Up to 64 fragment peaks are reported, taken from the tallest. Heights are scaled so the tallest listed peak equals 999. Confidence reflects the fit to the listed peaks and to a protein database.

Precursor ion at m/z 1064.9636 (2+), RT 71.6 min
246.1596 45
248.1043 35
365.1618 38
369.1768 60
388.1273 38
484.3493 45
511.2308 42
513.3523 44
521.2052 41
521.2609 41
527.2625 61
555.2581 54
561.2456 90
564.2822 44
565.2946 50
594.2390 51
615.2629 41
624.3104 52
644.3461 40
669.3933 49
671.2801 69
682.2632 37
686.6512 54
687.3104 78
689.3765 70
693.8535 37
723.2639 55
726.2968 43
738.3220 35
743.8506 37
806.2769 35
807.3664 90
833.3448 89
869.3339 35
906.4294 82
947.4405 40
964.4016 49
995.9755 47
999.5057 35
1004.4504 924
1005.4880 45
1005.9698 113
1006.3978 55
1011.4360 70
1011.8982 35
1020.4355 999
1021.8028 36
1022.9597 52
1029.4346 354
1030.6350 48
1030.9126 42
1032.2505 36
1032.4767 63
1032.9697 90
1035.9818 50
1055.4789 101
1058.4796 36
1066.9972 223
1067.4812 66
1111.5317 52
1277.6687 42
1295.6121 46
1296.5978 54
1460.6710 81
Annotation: 564.2822 -> y_4, 807.3664 -> y_6, 906.4294 -> y_7, 1296.5978 -> y_11, 1029.4346 -> y_17++, 369.1768 -> b_4, 555.2581 -> b_5, 833.3448 -> b_7, 1020.4355 -> y_17-H2O++, 527.2625 -> a_5, 1032.9697 -> prec-CH4SO++
Top hit: APEAWDYGQ(+0.98)GFVNEEM(+15.99)IR
P(correct): 25%
Competing matches: APEAWDYGQGFVNEEM(+15.99)IR with an M+1 precursor 5%
Deamidation and a 13C precursor both add about 1 Da.
Observed mass: 2127.913 Da

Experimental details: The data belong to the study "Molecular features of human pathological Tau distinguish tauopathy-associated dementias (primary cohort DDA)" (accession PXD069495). Taxon: Homo sapiens. Cleaved with trypsin. The instrument in this experiment was timsTOF Pro.